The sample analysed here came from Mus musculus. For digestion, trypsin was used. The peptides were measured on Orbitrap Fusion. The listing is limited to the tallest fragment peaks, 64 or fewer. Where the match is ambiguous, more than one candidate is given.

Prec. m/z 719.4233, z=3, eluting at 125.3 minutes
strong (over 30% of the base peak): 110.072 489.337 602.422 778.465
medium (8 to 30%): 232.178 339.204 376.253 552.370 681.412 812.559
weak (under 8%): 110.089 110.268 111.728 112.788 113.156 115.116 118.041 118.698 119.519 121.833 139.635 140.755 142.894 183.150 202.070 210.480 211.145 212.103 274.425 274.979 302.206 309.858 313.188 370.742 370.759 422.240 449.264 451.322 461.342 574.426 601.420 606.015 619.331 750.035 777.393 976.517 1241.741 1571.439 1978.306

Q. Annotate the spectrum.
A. Imm-H (110.07), internal-IP-CO (183.15), internal-IP (211.15), internal-PLQ (339.20), b1 (376.25), y5-H2O^2 (449.26), y1 (451.32), a2 (461.34), b2 (489.34), y2 (552.37), a3 (574.43), b3 (602.42), y3 (681.41), y4 (778.47), b5 (812.56), b9 (1241.74)

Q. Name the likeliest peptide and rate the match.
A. [TMTpro]-ALIPLQTEAHPETK[TMTpro]
Conf.: secure

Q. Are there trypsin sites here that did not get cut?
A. Zero.